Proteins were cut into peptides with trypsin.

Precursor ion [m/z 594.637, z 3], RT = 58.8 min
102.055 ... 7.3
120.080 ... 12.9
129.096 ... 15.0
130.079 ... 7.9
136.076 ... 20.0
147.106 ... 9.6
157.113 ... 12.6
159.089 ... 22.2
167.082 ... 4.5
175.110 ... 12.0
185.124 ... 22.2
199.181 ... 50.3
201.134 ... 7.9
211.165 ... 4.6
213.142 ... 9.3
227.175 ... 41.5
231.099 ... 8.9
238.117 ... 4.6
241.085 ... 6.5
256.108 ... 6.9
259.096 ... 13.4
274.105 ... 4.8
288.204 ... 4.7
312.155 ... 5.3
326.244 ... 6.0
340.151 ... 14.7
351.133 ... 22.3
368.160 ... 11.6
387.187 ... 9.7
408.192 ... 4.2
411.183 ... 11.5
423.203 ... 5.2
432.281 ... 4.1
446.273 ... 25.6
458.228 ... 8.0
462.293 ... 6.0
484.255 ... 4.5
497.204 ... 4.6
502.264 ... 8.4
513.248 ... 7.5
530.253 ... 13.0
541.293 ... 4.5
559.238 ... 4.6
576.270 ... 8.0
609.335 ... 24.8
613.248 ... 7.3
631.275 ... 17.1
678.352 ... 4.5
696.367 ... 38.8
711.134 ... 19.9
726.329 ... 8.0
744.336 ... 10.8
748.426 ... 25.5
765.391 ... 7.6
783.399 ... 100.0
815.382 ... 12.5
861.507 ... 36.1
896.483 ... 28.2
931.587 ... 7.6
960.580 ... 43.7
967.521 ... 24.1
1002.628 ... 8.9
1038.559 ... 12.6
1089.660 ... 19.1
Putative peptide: EEVASDIAALSSYGTIR, 99%
Calculated mass: 1780.8843 Da
Explained intensity: 42%
Cleavages seen: 9 of 16
Measured neutral mass: 1780.889 Da
Interpreted peaks: y2 288.204 | y4 446.273 | y5 609.335 | y6 696.367 | y7 783.399 | y8 896.483 | y9 967.521 | y10 1038.559 | b2 259.096 | b7 744.336 | b8 815.382 | y6-18 678.352 | y7-18 765.391 | b2-18 241.085 | b3-18 340.151 | b4-18 411.183 | b6-18 613.248 | b7-18 726.329 | a1 102.055 | a2 231.099 | internal ASD 274.105 | internal EVAS 387.187 | Y immonium 136.076